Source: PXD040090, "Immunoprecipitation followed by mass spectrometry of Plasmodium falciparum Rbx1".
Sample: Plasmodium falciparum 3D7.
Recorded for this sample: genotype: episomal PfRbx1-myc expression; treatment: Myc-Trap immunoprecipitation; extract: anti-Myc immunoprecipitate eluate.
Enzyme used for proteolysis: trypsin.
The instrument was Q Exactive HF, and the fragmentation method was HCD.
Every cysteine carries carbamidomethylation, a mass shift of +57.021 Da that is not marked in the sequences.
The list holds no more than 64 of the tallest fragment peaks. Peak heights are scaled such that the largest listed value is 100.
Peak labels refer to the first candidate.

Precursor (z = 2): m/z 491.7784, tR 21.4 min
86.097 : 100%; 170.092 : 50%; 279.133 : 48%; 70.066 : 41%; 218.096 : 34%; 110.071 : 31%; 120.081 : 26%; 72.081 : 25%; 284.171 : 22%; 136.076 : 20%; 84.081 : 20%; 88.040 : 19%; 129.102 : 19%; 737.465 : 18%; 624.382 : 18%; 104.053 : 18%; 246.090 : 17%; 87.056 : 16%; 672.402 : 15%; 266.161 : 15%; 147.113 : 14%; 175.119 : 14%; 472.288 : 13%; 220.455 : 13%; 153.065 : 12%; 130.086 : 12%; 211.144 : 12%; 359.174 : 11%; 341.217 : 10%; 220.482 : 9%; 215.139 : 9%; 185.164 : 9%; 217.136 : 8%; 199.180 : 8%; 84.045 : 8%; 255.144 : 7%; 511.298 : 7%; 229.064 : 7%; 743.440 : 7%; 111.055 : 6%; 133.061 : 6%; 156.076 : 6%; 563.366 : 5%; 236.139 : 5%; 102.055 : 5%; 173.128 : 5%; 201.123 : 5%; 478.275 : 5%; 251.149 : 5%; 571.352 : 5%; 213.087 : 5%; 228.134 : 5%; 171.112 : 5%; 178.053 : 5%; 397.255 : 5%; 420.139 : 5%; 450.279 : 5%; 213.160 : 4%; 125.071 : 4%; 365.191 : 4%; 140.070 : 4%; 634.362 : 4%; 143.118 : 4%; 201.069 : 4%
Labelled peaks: 84.081 = immonium K-NH3, 86.097 = immonium L/I, 87.056 = a1, 104.053 = immonium M, 110.071 = immonium H, 129.102 = y1-H2O, 130.086 = y1-NH3, 147.113 = y1, 218.096 = a2, 229.064 = b2-NH3, 246.090 = b2, 266.161 = y2-H2O, 284.171 = y2, 341.217 = internal-LLN, 359.174 = b3, 365.191 = internal-NLH, 397.255 = y3, 478.275 = internal-LNLH, 511.298 = y4, 624.382 = y5, 737.465 = y6
ID: NMLLNLHK
Est. probability: 99%
Mods: none; Matched intensity: 46%; Bonds covered: 6 of 7; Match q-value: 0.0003; Protein's organism: Plasmodium falciparum; Order taken from the database: N1-M2